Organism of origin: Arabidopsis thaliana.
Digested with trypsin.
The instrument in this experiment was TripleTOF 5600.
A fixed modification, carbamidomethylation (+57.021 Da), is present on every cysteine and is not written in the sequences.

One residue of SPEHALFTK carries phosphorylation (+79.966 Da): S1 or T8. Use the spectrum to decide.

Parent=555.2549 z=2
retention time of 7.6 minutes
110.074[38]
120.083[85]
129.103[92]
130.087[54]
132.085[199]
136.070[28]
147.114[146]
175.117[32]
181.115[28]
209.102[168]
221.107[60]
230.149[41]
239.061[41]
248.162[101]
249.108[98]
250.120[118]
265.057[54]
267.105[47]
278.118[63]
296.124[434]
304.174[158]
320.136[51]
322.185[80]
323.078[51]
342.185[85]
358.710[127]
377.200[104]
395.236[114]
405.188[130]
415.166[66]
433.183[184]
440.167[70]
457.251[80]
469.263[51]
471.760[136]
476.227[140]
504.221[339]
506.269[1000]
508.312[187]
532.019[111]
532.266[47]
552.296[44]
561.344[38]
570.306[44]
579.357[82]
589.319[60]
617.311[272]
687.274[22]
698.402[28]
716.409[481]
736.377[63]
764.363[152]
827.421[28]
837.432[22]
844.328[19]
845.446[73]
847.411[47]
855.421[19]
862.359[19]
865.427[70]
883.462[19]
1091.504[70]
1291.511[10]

Evidence: y(8)^2+ at 471.760, y(4) at 508.312 and y(6) at 716.409. Fits S1. Does not fit T8. The modified site is S1, giving S(+79.97)PEHALFTK.

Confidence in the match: 99%
Fragment annotation:
mz,ion
506.269,precursor-H3PO4^2+
716.409,y(6)
296.124,b(3)-H3PO4
504.221,b(5)-H3PO4
617.311,b(6)-H3PO4
508.312,y(4)
433.183,b(4)-H3PO4
764.363,b(7)-H3PO4
147.114,y(1)
471.760,y(8)^2+
358.710,y(6)^2+
395.236,y(3)
248.162,y(2)
129.103,y(1)-H2O
120.083,F immonium
579.357,y(5)
845.446,y(7)
865.427,b(8)-H3PO4
265.057,b(2)
130.087,y(1)-NH3
230.149,y(2)-H2O
561.344,y(5)-H2O
110.074,H immonium
698.402,y(6)-H2O
844.328,b(7)-H2O
862.359,b(7)